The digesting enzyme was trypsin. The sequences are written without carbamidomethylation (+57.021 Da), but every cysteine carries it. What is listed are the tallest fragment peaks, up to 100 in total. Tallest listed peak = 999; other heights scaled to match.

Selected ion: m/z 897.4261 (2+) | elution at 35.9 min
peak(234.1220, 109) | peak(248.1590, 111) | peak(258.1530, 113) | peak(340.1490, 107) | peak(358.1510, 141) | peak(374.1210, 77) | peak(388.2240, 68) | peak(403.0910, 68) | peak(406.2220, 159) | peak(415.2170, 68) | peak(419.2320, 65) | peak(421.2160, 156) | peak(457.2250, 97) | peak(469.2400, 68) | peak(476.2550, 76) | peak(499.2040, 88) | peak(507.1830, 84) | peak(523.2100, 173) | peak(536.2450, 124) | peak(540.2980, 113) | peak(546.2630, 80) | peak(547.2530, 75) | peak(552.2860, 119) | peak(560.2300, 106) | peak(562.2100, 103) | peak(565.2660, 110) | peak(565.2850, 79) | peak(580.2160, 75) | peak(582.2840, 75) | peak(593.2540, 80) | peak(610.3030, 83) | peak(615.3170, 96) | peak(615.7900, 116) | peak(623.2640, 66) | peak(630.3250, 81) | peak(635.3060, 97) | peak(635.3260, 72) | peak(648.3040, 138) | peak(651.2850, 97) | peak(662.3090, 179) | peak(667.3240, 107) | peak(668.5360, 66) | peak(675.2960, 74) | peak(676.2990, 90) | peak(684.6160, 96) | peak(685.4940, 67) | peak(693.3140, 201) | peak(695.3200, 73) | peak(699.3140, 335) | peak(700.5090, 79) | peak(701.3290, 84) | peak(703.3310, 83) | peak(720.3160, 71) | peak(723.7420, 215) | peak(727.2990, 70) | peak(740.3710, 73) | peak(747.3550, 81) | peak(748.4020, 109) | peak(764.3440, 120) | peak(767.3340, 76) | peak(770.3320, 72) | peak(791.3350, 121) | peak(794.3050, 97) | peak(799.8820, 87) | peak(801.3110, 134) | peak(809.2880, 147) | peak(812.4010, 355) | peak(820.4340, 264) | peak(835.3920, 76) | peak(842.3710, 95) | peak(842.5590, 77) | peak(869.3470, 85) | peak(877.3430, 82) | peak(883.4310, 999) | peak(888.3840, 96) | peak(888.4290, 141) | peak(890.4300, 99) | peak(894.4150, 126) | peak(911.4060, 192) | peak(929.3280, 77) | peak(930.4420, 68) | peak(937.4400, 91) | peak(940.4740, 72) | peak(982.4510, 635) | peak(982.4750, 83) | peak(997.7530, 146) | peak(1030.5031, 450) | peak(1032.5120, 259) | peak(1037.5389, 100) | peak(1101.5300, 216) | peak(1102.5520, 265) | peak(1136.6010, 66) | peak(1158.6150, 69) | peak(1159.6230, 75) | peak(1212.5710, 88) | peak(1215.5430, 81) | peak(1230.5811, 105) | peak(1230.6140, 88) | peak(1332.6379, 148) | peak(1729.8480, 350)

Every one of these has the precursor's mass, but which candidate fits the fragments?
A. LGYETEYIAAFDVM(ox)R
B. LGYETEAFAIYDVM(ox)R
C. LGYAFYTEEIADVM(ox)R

Best fit: B

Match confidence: very high, 99%
Fragment assignments: 258.1530 -> y2-CH4SO, 421.2160 -> y3, 536.2450 -> y4, 546.2630 -> b5-H2O, 615.7900 -> y10++, 675.2960 -> b6-H2O, 693.3140 -> b6, 699.3140 -> y5, 748.4020 -> y6-CH4SO, 764.3440 -> b7, 812.4010 -> y6, 883.4310 -> y7, 888.4290 -> prec-H2O++, 911.4060 -> b8, 982.4510 -> b9, 1030.5031 -> y8, 1037.5389 -> y9-CH4SO, 1101.5300 -> y9, 1212.5710 -> y10-H2O, 1230.5811 -> y10